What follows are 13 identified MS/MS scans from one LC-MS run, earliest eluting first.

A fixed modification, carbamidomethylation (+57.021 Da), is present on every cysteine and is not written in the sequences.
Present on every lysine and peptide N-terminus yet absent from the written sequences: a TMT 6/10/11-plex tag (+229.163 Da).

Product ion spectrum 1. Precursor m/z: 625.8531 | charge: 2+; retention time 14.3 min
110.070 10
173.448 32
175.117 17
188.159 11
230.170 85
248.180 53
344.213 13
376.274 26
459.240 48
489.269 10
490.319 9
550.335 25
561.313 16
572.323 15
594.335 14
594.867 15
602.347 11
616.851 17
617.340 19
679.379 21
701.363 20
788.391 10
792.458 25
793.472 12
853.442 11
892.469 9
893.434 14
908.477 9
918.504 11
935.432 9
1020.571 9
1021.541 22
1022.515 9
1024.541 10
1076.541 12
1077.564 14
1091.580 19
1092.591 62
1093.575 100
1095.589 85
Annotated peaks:
* 376.274 = y1
* 550.335 = y3
* 679.379 = y4
* 792.458 = y5
* 344.213 = b1
* 459.240 = b2
* 572.323 = b3
* 701.363 = b4
* 788.391 = b5
* 616.851 = prec-H2O++
* 617.340 = prec-NH3++
* 230.170 = intact tag
Candidate: NDIESSK [probable, 95%]
PTMs: only the fixed ones; Explained intensity: 35%; Bonds covered: 6 of 6; Order not fixed by the main ion series: none

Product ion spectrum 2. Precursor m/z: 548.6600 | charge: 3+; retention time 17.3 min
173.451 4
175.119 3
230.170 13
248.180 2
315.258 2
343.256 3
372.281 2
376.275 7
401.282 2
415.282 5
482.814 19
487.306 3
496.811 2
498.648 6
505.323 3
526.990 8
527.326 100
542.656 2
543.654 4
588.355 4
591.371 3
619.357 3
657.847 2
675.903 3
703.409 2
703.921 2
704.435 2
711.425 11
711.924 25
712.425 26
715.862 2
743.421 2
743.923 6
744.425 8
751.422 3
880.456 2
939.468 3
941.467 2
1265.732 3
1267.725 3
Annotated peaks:
* 376.275 = y1
* 505.323 = y2
* 343.256 = b1
* 415.282 = b3++
* 496.811 = b4++
* 487.306 = y2-H2O
* 588.355 = y3-CH4SO
* 751.422 = y4-CH4SO
* 315.258 = a1
* 527.326 = prec-CH4SO+++
* 542.656 = prec-H2O+++
* 230.170 = intact tag
Candidate: IKEYM(+15.99)EK [probable, 90%]
PTMs: oxidation on M5; Explained intensity: 48%; Bonds covered: 5 of 6; Order not fixed by the main ion series: K2-E3

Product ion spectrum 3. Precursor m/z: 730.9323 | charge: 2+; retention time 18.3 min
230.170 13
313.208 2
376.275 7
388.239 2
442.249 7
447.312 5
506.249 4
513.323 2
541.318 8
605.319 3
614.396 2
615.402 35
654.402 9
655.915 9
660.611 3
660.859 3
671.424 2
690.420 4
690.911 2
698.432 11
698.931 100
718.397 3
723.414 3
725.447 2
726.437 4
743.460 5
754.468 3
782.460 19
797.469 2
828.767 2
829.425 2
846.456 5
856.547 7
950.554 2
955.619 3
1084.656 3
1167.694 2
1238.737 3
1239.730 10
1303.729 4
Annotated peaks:
* 376.275 = y1
* 447.312 = y2
* 615.402 = y4
* 743.460 = y5
* 856.547 = y6
* 955.619 = y7
* 1084.656 = y8
* 506.249 = b2
* 605.319 = b3
* 718.397 = b4
* 846.456 = b5
* 726.437 = y5-NH3
* 442.249 = b2-CH4SO
* 541.318 = b3-CH4SO
* 654.402 = b4-CH4SO
* 782.460 = b5-CH4SO
* 829.425 = b5-NH3
* 950.554 = b7-CH4SO
* 698.931 = prec-CH4SO++
* 230.170 = intact tag
Candidate: M(+15.99)EVLQPAAK [secure, 99%]
PTMs: oxidation on M1; Explained intensity: 77%; Bonds covered: 7 of 8; Order not fixed by the main ion series: P6-A7

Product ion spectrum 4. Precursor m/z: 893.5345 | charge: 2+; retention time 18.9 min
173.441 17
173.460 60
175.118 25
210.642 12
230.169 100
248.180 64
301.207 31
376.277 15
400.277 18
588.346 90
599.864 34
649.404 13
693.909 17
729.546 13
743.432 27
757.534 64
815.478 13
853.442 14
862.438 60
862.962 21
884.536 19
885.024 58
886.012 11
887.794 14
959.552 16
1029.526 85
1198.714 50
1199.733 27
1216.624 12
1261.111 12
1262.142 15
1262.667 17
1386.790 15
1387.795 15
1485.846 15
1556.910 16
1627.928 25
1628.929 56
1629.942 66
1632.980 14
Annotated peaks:
* 175.118 = y1
* 588.346 = y6
* 1029.526 = y11
* 1386.790 = y12
* 693.909 = y12++
* 1485.846 = y13
* 743.432 = y13++
* 301.207 = b1
* 400.277 = b2
* 757.534 = b3
* 1198.714 = b8
* 599.864 = b8++
* 649.404 = b9++
* 729.546 = a3
* 884.536 = prec-H2O++
* 885.024 = prec-NH3++
* 230.169 = intact tag
* 1387.795 = y12 13C
Candidate: AVKPAASDVLGSGR [probable, 90%]
PTMs: only the fixed ones; Explained intensity: 55%; Bonds covered: 6 of 13; Order not fixed by the main ion series: P4-D8, L10-G13

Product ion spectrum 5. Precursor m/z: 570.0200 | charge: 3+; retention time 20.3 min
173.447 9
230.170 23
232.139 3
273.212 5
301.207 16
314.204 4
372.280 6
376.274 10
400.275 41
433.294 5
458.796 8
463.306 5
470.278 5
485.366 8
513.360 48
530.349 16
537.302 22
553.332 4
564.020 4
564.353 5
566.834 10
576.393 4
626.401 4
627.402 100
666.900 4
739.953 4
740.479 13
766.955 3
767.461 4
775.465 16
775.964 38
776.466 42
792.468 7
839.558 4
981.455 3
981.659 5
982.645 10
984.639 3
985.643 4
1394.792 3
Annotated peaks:
* 376.274 = y1
* 463.306 = y2
* 576.393 = y3
* 792.468 = y5
* 458.796 = b4++
* 566.834 = b6++
* 666.900 = b8++
* 564.020 = prec-H2O+++
* 230.170 = intact tag
* 564.353 = prec-H2O+++ 13C
Candidate: SKIESELSK [probable, 90%]
PTMs: only the fixed ones; Explained intensity: 15%; Bonds covered: 4 of 8; Order not fixed by the main ion series: S1-E4, S5-E6
Probably mixed in: AVIPPGK, 2+, precursor 570.38. Ions: b2 400.275, y2 433.294, b3 513.360, y3 530.349, y4 627.402, y6 839.558

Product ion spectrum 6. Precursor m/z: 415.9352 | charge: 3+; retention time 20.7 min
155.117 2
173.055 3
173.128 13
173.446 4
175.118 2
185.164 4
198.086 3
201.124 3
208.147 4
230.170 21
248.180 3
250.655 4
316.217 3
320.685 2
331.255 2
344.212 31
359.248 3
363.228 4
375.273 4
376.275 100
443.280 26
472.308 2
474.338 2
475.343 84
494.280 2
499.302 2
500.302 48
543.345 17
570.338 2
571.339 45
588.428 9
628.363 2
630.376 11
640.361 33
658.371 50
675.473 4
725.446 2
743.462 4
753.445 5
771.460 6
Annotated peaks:
* 376.275 = y1
* 475.343 = y2
* 588.428 = y3
* 344.212 = b1
* 443.280 = b2
* 500.302 = b3
* 571.339 = b4
* 658.371 = b5
* 771.460 = b6
* 359.248 = y1-NH3
* 640.361 = b5-H2O
* 753.445 = b6-H2O
* 316.217 = a1
* 472.308 = a3
* 543.345 = a4
* 630.376 = a5
* 743.462 = a6
* 173.128 = SL-CO internal
* 201.124 = SL internal
* 230.170 = intact tag
Candidate: NVGASLVK [secure, 99%]
PTMs: only the fixed ones; Explained intensity: 90%; Bonds covered: 7 of 7; Order not fixed by the main ion series: none

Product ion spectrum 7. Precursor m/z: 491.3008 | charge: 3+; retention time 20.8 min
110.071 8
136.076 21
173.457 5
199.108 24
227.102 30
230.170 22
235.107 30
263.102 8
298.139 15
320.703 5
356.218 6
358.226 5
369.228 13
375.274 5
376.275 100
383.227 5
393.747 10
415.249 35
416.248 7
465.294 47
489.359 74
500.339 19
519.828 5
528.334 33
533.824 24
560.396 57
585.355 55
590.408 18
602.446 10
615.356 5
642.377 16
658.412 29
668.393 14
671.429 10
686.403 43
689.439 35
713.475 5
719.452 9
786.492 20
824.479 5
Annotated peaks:
* 376.275 = y1
* 489.359 = y2
* 560.396 = y3
* 689.439 = y4
* 786.492 = y5
* 393.747 = y5++
* 358.226 = b2
* 415.249 = b3
* 528.334 = b4
* 585.355 = b5
* 686.403 = b6
* 671.429 = y4-H2O
* 668.393 = b6-H2O
* 500.339 = a4
* 658.412 = a6
* 199.108 = TP internal
* 227.102 = PE internal
* 298.139 = PEA internal
* 230.170 = intact tag
Candidate: GAGIGTPEAIK [secure, 99%]
PTMs: only the fixed ones; Explained intensity: 71%; Bonds covered: 9 of 10; Order not fixed by the main ion series: G1-A2

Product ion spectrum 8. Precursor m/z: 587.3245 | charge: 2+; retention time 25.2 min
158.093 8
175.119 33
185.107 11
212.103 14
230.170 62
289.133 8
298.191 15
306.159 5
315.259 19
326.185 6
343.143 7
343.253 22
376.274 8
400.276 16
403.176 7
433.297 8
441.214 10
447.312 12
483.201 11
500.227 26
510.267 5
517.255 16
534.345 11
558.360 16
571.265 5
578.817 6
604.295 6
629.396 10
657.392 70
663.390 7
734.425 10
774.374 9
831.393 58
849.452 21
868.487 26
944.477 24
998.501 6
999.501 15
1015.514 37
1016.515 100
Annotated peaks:
* 175.119 = y1
* 306.159 = y2
* 517.255 = y4
* 774.374 = y6
* 831.393 = y7
* 343.253 = b1
* 400.276 = b2
* 657.392 = b4
* 868.487 = b6
* 158.093 = y1-NH3
* 289.133 = y2-NH3
* 403.176 = y3-NH3
* 500.227 = y4-NH3
* 571.265 = y5-NH3
* 315.259 = a1
* 558.360 = a3
* 629.396 = a4
* 212.103 = PN internal
* 343.143 = PNM internal
* 230.170 = intact tag
Candidate: LGWAPNMR [secure, 99%]
PTMs: only the fixed ones; Explained intensity: 57%; Bonds covered: 5 of 7; Order not fixed by the main ion series: W3-A4, P5-N6

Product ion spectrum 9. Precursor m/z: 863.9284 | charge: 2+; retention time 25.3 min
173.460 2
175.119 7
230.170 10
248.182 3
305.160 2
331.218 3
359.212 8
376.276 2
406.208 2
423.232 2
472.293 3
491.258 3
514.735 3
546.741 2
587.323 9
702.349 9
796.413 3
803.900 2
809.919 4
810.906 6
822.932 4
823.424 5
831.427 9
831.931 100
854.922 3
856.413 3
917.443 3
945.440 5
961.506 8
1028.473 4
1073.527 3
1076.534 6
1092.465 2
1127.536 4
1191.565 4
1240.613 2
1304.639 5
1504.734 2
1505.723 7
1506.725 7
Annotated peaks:
* 175.119 = y1
* 423.232 = y3
* 359.212 = b1
* 472.293 = b2
* 587.323 = b3
* 702.349 = b4
* 945.440 = b6
* 1092.465 = b7
* 1304.639 = b9
* 305.160 = y2-NH3
* 406.208 = y3-NH3
* 961.506 = y8-CH4SO
* 1076.534 = y9-CH4SO
* 1191.565 = y10-CH4SO
* 1028.473 = b7-CH4SO
* 1127.536 = b8-CH4SO
* 331.218 = a1
* 917.443 = a6
* 831.931 = prec-CH4SO++
* 854.922 = prec-H2O++
* 230.170 = intact tag
Candidate: EIDDENM(+15.99)VITFR [secure, 99%]
PTMs: oxidation on M7; Explained intensity: 74%; Bonds covered: 8 of 11; Order not fixed by the main ion series: E5-N6, V8-I9, T10-F11

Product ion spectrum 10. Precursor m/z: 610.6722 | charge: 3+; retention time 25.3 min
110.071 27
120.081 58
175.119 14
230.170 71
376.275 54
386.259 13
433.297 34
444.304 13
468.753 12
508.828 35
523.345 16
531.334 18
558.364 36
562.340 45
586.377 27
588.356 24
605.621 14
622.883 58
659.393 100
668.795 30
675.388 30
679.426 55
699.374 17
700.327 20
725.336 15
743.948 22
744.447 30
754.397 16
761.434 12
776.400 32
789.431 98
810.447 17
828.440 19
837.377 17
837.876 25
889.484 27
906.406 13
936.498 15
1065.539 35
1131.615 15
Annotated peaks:
* 376.275 = y1
* 433.297 = y2
* 562.340 = y3
* 828.440 = y5
* 776.400 = b5
* 889.484 = b6
* 1131.615 = b8
* 110.071 = H immonium
* 230.170 = intact tag
Candidate: MVVGCLIEHEGK [secure, 99%]
PTMs: only the fixed ones; Explained intensity: 26%; Bonds covered: 7 of 11; Order not fixed by the main ion series: M1-C5

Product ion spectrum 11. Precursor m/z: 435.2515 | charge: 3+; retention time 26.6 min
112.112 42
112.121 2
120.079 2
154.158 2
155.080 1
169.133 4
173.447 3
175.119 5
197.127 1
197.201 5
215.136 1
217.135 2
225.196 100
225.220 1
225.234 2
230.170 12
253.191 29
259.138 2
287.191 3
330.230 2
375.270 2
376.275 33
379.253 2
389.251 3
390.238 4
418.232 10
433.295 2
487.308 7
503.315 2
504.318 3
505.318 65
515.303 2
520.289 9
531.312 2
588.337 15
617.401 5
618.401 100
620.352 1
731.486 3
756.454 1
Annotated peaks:
* 175.119 = y1
* 389.251 = y3
* 520.289 = y4
* 287.191 = b1
* 418.232 = b2
* 531.312 = b3
* 588.337 = b4
* 259.138 = y2-NH3
* 390.238 = a2
* 230.170 = intact tag
Candidate: GMIGPVMITR [probable, 90%]
PTMs: only the fixed ones; Explained intensity: 13%; Bonds covered: 7 of 9; Order not fixed by the main ion series: P5-V6, I8-T9

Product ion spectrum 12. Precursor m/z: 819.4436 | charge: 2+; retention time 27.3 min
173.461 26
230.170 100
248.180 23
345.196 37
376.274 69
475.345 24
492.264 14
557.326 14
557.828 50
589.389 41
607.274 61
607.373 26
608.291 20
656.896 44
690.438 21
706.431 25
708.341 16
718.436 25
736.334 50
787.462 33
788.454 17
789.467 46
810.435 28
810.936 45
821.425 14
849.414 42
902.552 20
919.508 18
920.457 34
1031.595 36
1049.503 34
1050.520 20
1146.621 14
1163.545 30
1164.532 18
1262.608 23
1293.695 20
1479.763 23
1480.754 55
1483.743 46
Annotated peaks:
* 376.274 = y1
* 475.345 = y2
* 589.389 = y3
* 718.436 = y4
* 789.467 = y5
* 902.552 = y6
* 1031.595 = y7
* 1146.621 = y8
* 1293.695 = y9
* 345.196 = b1
* 492.264 = b2
* 736.334 = b4
* 849.414 = b5
* 920.457 = b6
* 1049.503 = b7
* 1163.545 = b8
* 1262.608 = b9
* 708.341 = a4
* 821.425 = a5
* 810.435 = prec-H2O++
* 810.936 = prec-NH3++
* 230.170 = intact tag
Candidate: DFDELAENVK [secure, 99%]
PTMs: only the fixed ones; Explained intensity: 59%; Bonds covered: 9 of 9; Order not fixed by the main ion series: none

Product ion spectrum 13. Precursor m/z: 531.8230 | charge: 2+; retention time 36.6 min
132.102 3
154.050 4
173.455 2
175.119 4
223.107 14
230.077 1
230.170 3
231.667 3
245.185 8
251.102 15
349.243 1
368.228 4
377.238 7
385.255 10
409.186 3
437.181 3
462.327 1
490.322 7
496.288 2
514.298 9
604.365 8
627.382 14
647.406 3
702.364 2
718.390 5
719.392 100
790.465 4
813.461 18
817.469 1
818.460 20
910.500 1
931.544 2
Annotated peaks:
* 132.102 = y1
* 245.185 = y2
* 377.238 = b1
* 490.322 = b2
* 604.365 = b3
* 719.392 = b4
* 818.460 = b5
* 931.544 = b6
* 702.364 = b4-NH3
* 349.243 = a1
* 462.327 = a2
* 790.465 = a5
* 230.077 = ND internal
* 230.170 = intact tag
Candidate: FINDVLL [secure, 99%]
PTMs: only the fixed ones; Explained intensity: 59%; Bonds covered: 6 of 6; Order not fixed by the main ion series: none

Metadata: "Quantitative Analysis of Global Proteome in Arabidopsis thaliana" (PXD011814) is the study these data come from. The sample originates from Arabidopsis thaliana. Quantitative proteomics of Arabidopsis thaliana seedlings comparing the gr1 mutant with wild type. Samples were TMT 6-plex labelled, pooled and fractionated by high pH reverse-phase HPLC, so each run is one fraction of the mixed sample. Experimental condition: material: seedling. The protease here was trypsin. Measured on Q Exactive (HCD).